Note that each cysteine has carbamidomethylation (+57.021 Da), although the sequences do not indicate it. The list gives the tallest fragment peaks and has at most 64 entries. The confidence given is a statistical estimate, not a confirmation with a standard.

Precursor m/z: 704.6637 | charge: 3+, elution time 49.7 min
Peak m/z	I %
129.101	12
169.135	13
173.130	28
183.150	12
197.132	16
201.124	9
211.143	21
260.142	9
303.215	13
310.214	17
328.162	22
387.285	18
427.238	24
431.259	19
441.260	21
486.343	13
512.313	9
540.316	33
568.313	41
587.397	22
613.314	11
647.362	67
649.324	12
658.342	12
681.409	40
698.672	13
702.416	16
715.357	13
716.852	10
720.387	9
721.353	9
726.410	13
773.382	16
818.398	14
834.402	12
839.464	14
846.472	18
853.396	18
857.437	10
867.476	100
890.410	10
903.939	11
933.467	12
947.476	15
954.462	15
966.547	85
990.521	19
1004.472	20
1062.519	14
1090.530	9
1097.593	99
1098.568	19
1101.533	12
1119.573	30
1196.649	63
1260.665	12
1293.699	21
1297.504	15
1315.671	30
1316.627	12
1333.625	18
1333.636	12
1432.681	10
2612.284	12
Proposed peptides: {"GFTTCIVTNNWLDDGDKR": "90%"}
Modified residues: only the fixed ones | Formula: C90H138N26O31S | Calculated monoisotopic mass: 2110.9742 Da | Precursor error: -2.3 ppm | Measured neutral mass: 2110.969 Da | Residues whose order the peaks leave open: G1-F2, T8-N10, L12-D16, K17-R18
Ion assignments:
y8: 1004.472
y11: 1333.625
y14^2: 853.396
y13^2: 773.382
y16^2: 954.462
y7: 818.398
y2: 303.215
parent-H2O^3: 698.672
y15^2: 903.939
y12^2: 716.852
y12: 1432.681

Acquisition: Proteolytic enzyme: trypsin.